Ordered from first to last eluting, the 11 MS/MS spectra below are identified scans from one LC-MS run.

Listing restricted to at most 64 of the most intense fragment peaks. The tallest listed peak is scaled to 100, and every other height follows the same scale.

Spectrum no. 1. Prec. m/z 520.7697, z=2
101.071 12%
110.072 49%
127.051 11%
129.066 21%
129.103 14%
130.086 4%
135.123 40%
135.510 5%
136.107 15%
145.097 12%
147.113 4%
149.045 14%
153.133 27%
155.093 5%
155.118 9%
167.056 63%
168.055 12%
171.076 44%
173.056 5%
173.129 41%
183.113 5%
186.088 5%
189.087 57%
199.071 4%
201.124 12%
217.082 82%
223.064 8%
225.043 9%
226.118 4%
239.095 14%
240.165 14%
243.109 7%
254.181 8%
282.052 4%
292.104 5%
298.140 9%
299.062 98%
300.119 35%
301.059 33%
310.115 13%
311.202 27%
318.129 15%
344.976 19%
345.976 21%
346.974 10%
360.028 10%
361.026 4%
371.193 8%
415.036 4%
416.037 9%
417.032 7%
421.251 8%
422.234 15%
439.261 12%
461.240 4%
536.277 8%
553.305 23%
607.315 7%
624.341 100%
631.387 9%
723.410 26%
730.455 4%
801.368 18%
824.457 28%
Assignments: 153.133 -> y1 +K[Label:13C(6)]; 254.181 -> y2 +T; 311.202 -> y3 +G; 439.261 -> y4 +Q; 553.305 -> y5 +N; 624.341 -> y6 +A; 723.410 -> y7 +V; 824.457 -> y8 +T; 217.082 -> b2 +TD; 318.129 -> b3 +T; 135.123 -> y1-H2O; 136.107 -> y1-NH3; 421.251 -> y4-H2O; 422.234 -> y4-NH3; 536.277 -> y5-NH3; 607.315 -> y6-NH3; 461.240 -> y9-H2O^2+; 199.071 -> b2-H2O; 300.119 -> b3-H2O; 189.087 -> a2; 173.129 -> int(TV-CO); 183.113 -> int(TV-H2O); 186.088 -> int(AN); 201.124 -> int(TV); 243.109 -> int(NQ); 101.071 -> imm(Q)
Interpretation: TDTVANQGTK[Label:13C(6)] - 0.99
Matched intensity: 51%
Protein's organism: Mus musculus

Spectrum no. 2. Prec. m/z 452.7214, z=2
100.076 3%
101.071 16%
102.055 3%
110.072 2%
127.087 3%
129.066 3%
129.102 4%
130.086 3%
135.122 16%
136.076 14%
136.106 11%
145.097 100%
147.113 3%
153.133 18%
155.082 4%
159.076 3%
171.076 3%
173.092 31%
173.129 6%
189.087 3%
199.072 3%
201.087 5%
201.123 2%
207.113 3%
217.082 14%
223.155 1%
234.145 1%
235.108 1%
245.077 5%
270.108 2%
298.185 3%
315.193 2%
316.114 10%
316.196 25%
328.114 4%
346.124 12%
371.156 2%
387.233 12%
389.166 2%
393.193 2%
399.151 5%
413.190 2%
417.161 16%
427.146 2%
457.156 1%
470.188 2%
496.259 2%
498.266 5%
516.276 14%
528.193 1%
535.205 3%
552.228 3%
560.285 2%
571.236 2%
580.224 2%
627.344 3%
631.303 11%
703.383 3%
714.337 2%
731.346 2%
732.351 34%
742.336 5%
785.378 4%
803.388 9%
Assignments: 153.133 -> y1 +K[Label:13C(6)]; 316.196 -> y2 +Y; 387.233 -> y3 +A; 516.276 -> y4 +E; 631.303 -> y5 +D; 732.351 -> y6 +T; 803.388 -> y7 +A; 173.092 -> b2 +TA; 389.166 -> b4 +TD; 135.122 -> y1-H2O; 136.106 -> y1-NH3; 298.185 -> y2-H2O; 498.266 -> y4-H2O; 714.337 -> y6-H2O; 785.378 -> y7-H2O; 393.193 -> y7-H2O^2+; 155.082 -> b2-H2O; 371.156 -> b4-H2O; 571.236 -> b6-H2O; 145.097 -> a2; 189.087 -> int(TD-CO); 199.072 -> int(TD-H2O); 201.087 -> int(EA); 207.113 -> int(AY-CO); 217.082 -> int(TD); 235.108 -> int(AY); 245.077 -> int(DE); 316.114 -> int(DEA); 328.114 -> int(TDE-H2O); 346.124 -> int(TDE); 417.161 -> int(ATDE); 102.055 -> imm(E); 136.076 -> imm(Y)
Interpretation: TATDEAYK[Label:13C(6)] - 0.99
Matched intensity: 81%
Protein's organism: Mus musculus

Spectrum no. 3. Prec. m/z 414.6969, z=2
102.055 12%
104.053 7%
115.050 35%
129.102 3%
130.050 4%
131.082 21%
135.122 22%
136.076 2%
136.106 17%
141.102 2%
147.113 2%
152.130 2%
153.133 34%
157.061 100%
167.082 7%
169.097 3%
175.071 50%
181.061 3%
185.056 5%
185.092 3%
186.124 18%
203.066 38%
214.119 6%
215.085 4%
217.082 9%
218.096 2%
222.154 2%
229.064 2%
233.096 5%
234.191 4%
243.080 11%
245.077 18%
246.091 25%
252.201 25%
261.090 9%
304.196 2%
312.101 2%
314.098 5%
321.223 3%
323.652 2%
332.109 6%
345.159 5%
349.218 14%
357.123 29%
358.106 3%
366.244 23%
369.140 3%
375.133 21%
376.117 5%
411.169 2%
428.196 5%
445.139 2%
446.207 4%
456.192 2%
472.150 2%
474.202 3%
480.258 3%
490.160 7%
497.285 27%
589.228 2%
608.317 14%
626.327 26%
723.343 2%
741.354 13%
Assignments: 153.133 -> y1 +K[Label:13C(6)]; 252.201 -> y2 +V; 366.244 -> y3 +N; 497.285 -> y4 +M; 626.327 -> y5 +E; 741.354 -> y6 +D; 203.066 -> b2 +SD; 332.109 -> b3 +E; 135.122 -> y1-H2O; 136.106 -> y1-NH3; 234.191 -> y2-H2O; 349.218 -> y3-NH3; 480.258 -> y4-NH3; 608.317 -> y5-H2O; 723.343 -> y6-H2O; 185.056 -> b2-H2O; 314.098 -> b3-H2O; 445.139 -> b4-H2O; 175.071 -> a2; 186.124 -> int(NV-CO); 214.119 -> int(NV); 217.082 -> int(DE-CO); 218.096 -> int(MN-CO); 233.096 -> int(EM-CO); 243.080 -> int(EM-H2O); 245.077 -> int(DE); 246.091 -> int(MN); 261.090 -> int(EM); 345.159 -> int(MNV); 357.123 -> int(EMN-H2O); 358.106 -> int(DEM-H2O); 375.133 -> int(EMN); 376.117 -> int(DEM); 474.202 -> int(EMNV); 490.160 -> int(DEMN); 102.055 -> imm(E); 104.053 -> imm(M)
Interpretation: SDEMNVK[Label:13C(6)] - 0.99
Matched intensity: 70%
Protein's organism: Mus musculus

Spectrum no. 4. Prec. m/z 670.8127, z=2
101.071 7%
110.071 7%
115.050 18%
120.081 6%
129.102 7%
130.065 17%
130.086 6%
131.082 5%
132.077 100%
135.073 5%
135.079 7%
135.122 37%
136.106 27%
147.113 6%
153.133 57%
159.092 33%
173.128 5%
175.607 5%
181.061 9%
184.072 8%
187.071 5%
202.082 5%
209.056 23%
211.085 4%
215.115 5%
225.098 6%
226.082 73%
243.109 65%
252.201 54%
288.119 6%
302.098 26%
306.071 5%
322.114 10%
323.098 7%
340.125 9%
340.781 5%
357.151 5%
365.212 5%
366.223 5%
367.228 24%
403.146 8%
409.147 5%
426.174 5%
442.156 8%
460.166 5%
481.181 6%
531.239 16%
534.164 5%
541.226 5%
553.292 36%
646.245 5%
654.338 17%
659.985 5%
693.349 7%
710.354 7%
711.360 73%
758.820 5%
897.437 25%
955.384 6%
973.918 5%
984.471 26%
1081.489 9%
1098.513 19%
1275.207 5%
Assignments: 153.133 -> y1 +K[Label:13C(6)]; 252.201 -> y2 +V; 367.228 -> y3 +D; 553.292 -> y5 +GE; 654.338 -> y6 +T; 711.360 -> y7 +G; 897.437 -> y8 +W; 984.471 -> y9 +S; 1098.513 -> y10 +N; 243.109 -> b2 +NQ; 357.151 -> b3 +N; 135.122 -> y1-H2O; 136.106 -> y1-NH3; 693.349 -> y7-H2O; 1081.489 -> y10-NH3; 225.098 -> b2-H2O; 226.082 -> b2-NH3; 340.125 -> b3-NH3; 426.174 -> b4-H2O; 215.115 -> a2; 184.072 -> int(NS-H2O); 187.071 -> int(GE); 202.082 -> int(NS); 288.119 -> int(TGE); 302.098 -> int(GED); 403.146 -> int(TGED); 101.071 -> imm(Q); 159.092 -> imm(W)
Interpretation: NQNSWGTGEDVK[Label:13C(6)] - 0.99
Matched intensity: 66%
Protein's organism: Mus musculus

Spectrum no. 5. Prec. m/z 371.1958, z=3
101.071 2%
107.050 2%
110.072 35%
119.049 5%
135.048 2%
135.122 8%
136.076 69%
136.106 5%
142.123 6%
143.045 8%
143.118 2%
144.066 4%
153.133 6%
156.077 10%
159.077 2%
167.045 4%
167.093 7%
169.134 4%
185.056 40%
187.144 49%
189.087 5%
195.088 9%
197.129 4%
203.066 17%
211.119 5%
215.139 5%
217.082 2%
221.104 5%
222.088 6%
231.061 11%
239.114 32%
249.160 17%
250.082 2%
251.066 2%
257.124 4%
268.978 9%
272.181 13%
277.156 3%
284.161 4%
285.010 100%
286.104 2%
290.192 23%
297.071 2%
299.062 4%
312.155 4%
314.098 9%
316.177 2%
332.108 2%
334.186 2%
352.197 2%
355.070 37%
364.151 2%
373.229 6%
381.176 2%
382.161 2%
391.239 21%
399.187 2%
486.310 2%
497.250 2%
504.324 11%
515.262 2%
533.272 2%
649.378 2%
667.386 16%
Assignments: 153.133 -> y1 +K[Label:13C(6)]; 290.192 -> y2 +H; 391.239 -> y3 +T; 504.324 -> y4 +L; 667.386 -> y5 +Y; 231.061 -> b2 +DD; 332.108 -> b3 +T; 135.122 -> y1-H2O; 136.106 -> y1-NH3; 272.181 -> y2-H2O; 373.229 -> y3-H2O; 486.310 -> y4-H2O; 649.378 -> y5-H2O; 314.098 -> b3-H2O; 203.066 -> a2; 334.186 -> int(LTH-H2O); 352.197 -> int(LTH); 515.262 -> int(YLTH); 110.072 -> imm(H); 136.076 -> imm(Y)
Interpretation: DDTIYLTHK[Label:13C(6)] - 0.99
Matched intensity: 38%
Protein's organism: Mus musculus

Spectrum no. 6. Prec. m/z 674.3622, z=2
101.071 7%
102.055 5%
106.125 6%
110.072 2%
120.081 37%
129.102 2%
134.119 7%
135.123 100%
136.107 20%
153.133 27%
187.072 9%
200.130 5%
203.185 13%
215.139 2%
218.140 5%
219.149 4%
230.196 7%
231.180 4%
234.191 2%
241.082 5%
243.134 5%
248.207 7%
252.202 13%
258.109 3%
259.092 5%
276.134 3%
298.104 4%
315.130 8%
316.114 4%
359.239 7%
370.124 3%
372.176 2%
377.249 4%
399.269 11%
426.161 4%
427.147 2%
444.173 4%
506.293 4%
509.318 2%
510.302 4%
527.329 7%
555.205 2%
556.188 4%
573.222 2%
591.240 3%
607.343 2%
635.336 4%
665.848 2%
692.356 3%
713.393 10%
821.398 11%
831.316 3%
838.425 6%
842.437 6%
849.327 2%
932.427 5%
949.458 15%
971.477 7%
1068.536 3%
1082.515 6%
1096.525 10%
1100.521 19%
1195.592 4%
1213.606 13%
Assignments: 153.133 -> y1 +K[Label:13C(6)]; 252.202 -> y2 +V; 399.269 -> y3 +F; 527.329 -> y4 +Q; 713.393 -> y6 +GE; 842.437 -> y7 +E; 971.477 -> y8 +E; 1100.521 -> y9 +E; 1213.606 -> y10 +L; 248.207 -> b2 +K[Label:13C(6)]L; 377.249 -> b3 +E; 506.293 -> b4 +E; 635.336 -> b5 +E; 692.356 -> b6 +G; 821.398 -> b7 +E; 949.458 -> b8 +Q; 1096.525 -> b9 +F; 1195.592 -> b10 +V; 135.123 -> y1-H2O; 136.107 -> y1-NH3; 234.191 -> y2-H2O; 509.318 -> y4-H2O; 510.302 -> y4-NH3; 1082.515 -> y9-H2O; 230.196 -> b2-H2O; 231.180 -> b2-NH3; 359.239 -> b3-H2O; 932.427 -> b8-NH3; 607.343 -> a5; 1068.536 -> a9; 665.848 -> parent-NH3^2+; 187.072 -> int(EG); 215.139 -> int(LE-CO); 241.082 -> int(EE-H2O); 243.134 -> int(LE); 258.109 -> int(EQ); 259.092 -> int(EE); 276.134 -> int(QF); 298.104 -> int(EEG-H2O); 315.130 -> int(GEQ); 316.114 -> int(EEG); 372.176 -> int(LEE); 444.173 -> int(EGEQ); 101.071 -> imm(Q); 102.055 -> imm(E); 120.081 -> imm(F)
Interpretation: K[Label:13C(6)]LEEEGEQFVK[Label:13C(6)] - 0.99
Matched intensity: 86%
Protein's organism: Mus musculus

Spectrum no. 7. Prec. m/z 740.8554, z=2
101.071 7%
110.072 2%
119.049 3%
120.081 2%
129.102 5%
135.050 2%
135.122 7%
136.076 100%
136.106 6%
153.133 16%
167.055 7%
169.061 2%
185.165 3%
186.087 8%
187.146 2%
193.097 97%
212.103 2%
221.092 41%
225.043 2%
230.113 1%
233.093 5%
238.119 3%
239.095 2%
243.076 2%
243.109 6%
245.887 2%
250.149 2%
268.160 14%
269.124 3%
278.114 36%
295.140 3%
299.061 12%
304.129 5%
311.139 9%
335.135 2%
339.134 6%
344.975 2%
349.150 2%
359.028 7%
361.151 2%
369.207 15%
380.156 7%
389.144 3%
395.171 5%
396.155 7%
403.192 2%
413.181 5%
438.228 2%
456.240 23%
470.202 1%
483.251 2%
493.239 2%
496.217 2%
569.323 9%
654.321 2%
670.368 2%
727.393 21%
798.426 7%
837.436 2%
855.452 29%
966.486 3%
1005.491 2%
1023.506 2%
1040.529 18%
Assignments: 153.133 -> y1 +K[Label:13C(6)]; 268.160 -> y2 +D; 369.207 -> y3 +T; 456.240 -> y4 +S; 569.323 -> y5 +L; 670.368 -> y6 +T; 727.393 -> y7 +G; 798.426 -> y8 +A; 855.452 -> y9 +G; 1040.529 -> y11 +GQ; 221.092 -> b2 +GY; 278.114 -> b3 +G; 135.122 -> y1-H2O; 136.106 -> y1-NH3; 250.149 -> y2-H2O; 438.228 -> y4-H2O; 837.436 -> y9-H2O; 966.486 -> y10-NH3; 483.251 -> y10-H2O^2+; 1023.506 -> y11-NH3; 193.097 -> a2; 186.087 -> int(GQ); 212.103 -> int(AGT-H2O); 230.113 -> int(AGT); 243.109 -> int(GQG); 349.150 -> int(YGQ); 101.071 -> imm(Q); 136.076 -> imm(Y)
Interpretation: GYGYGQGAGTLSTDK[Label:13C(6)] - 0.99
Matched intensity: 79%
Protein's organism: Mus musculus

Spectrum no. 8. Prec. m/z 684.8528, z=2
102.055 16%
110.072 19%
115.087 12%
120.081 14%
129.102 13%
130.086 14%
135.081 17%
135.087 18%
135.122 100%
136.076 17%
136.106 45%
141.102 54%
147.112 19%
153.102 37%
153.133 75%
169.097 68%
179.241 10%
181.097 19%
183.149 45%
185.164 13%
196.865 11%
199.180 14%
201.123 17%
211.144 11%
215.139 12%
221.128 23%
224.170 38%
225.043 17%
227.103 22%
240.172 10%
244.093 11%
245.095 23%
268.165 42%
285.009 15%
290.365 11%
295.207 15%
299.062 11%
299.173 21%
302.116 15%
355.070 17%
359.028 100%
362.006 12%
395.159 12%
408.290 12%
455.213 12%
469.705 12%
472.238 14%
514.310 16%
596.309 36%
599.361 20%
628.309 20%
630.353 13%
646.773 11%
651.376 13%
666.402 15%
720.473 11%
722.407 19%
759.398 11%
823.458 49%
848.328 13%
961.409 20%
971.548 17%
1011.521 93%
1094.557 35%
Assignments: 153.133 -> y1 +K[Label:13C(6)]; 224.170 -> y2 +A; 295.207 -> y3 +A; 408.290 -> y4 +L; 651.376 -> y6 +EN; 722.407 -> y7 +A; 823.458 -> y8 +T; 1011.521 -> y10 +GM; 628.309 -> y12^2+ +PM[Oxidation]; 211.144 -> b2 +LP; 961.409 -> b9; 135.122 -> y1-H2O; 136.106 -> y1-NH3; 1094.557 -> y11-CH4SO; 596.309 -> y12-CH4SO^2+; 183.149 -> a2; 299.173 -> int(NLA); 302.116 -> int(PM[Oxidation]G); 102.055 -> imm(E)
Interpretation: LPM[Oxidation]GMTAENLAAK[Label:13C(6)] - 0.98
Matched intensity: 43%
Protein's organism: Mus musculus

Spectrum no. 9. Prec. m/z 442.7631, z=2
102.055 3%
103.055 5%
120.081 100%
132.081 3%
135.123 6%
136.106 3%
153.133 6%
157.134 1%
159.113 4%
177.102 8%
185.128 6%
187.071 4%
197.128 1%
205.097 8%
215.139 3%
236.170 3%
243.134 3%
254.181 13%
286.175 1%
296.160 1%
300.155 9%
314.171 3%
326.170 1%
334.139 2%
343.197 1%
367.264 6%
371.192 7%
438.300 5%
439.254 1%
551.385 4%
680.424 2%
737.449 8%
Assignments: 153.133 -> y1 +K[Label:13C(6)]; 254.181 -> y2 +T; 367.264 -> y3 +L; 438.300 -> y4 +A; 551.385 -> y5 +L; 680.424 -> y6 +E; 737.449 -> y7 +G; 205.097 -> b2 +FG; 334.139 -> b3 +E; 135.123 -> y1-H2O; 136.106 -> y1-NH3; 236.170 -> y2-H2O; 177.102 -> a2; 157.134 -> int(LA-CO); 185.128 -> int(LA); 187.071 -> int(GE); 197.128 -> int(LT-H2O); 215.139 -> int(LT); 243.134 -> int(EL); 286.175 -> int(ALT); 296.160 -> int(ELA-H2O); 300.155 -> int(GEL); 314.171 -> int(ELA); 371.192 -> int(GELA); 102.055 -> imm(E); 120.081 -> imm(F)
Interpretation: FGELALTK[Label:13C(6)] - 0.99
Matched intensity: 94%
Protein's organism: Mus musculus

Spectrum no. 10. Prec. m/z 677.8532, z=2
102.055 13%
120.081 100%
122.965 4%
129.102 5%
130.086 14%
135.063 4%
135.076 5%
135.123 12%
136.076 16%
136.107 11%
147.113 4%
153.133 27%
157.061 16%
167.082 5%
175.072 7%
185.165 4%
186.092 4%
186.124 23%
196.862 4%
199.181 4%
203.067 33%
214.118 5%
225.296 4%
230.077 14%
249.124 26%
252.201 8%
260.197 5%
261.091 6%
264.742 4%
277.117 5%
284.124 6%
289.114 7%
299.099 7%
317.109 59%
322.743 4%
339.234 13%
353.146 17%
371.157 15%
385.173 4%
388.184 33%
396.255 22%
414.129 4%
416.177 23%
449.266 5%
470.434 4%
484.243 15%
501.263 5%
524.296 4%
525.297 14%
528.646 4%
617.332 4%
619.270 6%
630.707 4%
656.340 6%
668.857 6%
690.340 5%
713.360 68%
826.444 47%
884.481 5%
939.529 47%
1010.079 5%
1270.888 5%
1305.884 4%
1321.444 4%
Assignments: 153.133 -> y1 +K[Label:13C(6)]; 252.201 -> y2 +V; 339.234 -> y3 +S; 396.255 -> y4 +G; 525.297 -> y5 +E; 656.340 -> y6 +M; 713.360 -> y7 +G; 826.444 -> y8 +L; 939.529 -> y9 +L; 203.067 -> b2 +SD; 317.109 -> b3 +N; 416.177 -> b4 +V; 135.123 -> y1-H2O; 136.107 -> y1-NH3; 299.099 -> b3-H2O; 175.072 -> a2; 289.114 -> a3; 388.184 -> a4; 186.124 -> int(NV-CO); 214.118 -> int(NV); 230.077 -> int(DN); 261.091 -> int(ME); 102.055 -> imm(E)
Interpretation: SDNVLLGMEGSVK[Label:13C(6)] - 0.99
Matched intensity: 58%
Protein's organism: Mus musculus

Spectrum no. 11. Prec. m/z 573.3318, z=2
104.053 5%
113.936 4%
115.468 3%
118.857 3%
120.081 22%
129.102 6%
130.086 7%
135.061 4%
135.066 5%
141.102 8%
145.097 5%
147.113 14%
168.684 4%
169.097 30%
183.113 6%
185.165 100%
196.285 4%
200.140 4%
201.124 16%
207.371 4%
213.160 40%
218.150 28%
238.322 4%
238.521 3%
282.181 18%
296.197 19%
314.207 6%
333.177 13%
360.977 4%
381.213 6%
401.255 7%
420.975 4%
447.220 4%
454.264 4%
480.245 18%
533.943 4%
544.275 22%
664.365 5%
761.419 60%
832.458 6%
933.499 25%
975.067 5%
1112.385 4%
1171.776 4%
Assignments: 147.113 -> y1 +K; 218.150 -> y2 +A; 333.177 -> y3 +D; 480.245 -> y4 +F; 664.365 -> y6 +AL; 761.419 -> y7 +P; 381.213 -> y7^2+; 832.458 -> y8 +A; 933.499 -> y9 +T; 213.160 -> b2 +LV; 314.207 -> b3 +T; 129.102 -> y1-H2O; 130.086 -> y1-NH3; 200.140 -> y2-H2O; 201.124 -> y2-NH3; 296.197 -> b3-H2O; 185.165 -> a2; 141.102 -> int(AP-CO); 169.097 -> int(AP); 282.181 -> int(PAL); 544.275 -> int(PALFD); 120.081 -> imm(F)
Interpretation: LVTAPALFDAK - 0.99
Matched intensity: 83%
Protein's organism: Mus musculus

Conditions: Taxon: Mus musculus. The study measures protein turnover and expression of intestinal epithelial cell proteins in mice by in vivo stable isotope labelling over time. Five intestinal segments are compared, and germ-free mice are compared with conventionally raised mice. Epithelial cells were lysed in boiling SDS buffer, digested with LysC by FASP and fractionated by SAX into pH fractions. Mucus samples were prepared by FASP with guanidinium chloride. Analysis was by nanoLC-MS/MS on a Q Exactive. Conditions of this sample: treatment: germ-free. Fragmentation by HCD.